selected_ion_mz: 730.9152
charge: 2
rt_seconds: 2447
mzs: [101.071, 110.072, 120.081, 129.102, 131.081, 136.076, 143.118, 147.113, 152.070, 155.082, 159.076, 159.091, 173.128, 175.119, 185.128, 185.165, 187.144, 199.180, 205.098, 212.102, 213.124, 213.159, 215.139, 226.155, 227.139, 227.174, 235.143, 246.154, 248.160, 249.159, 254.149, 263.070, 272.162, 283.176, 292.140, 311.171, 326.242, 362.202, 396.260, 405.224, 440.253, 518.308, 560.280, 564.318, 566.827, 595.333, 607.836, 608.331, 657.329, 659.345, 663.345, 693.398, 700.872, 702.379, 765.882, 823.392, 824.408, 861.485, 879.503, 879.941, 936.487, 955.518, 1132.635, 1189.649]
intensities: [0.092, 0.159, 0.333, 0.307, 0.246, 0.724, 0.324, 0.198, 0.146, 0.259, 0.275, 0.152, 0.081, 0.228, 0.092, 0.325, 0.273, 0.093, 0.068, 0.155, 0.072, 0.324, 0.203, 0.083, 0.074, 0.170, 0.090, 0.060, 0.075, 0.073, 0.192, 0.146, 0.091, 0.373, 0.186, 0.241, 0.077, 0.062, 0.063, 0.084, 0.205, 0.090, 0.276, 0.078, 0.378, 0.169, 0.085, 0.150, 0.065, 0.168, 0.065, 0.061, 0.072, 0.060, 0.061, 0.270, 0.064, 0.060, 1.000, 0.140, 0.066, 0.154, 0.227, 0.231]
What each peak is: 147.11 y1 | 248.16 y2 | 362.20 y3 | 879.50 y7 | 440.25 y7 2+ | 518.31 y9 2+ | 1132.64 y10 | 566.83 y10 2+ | 1189.65 y11 | 595.33 y11 2+ | 159.08 b2 | 272.16 b3 | 129.10 y1-H2O | 861.49 y7-H2O | 254.15 b3-H2O | 311.17 b4-H2O | 564.32 b7-H2O | 131.08 a2 | 212.10 GPG internal | 405.22 PH[Carbamidomethyl]I internal | 110.07 immonium H
ID: SALGPGVPH[Carbamidomethyl]IINTK
Chance of being right: 70%
Other contenders: other (confidence 30%)
Observed mass: 1459.816 Da

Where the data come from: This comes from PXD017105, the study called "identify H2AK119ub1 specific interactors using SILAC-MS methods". The sample comes from Homo sapiens. Conditions of this sample: strain: HEK293T; material: nuclear extract pull-down; extract: mononucleosome pull-down, in-gel digest; bait: H2AK119ub1 mononucleosome and unmodified H2A mononucleosome mixed. The protease used was trypsin. The fragmentation method was HCD, and the measurements were made on Q Exactive.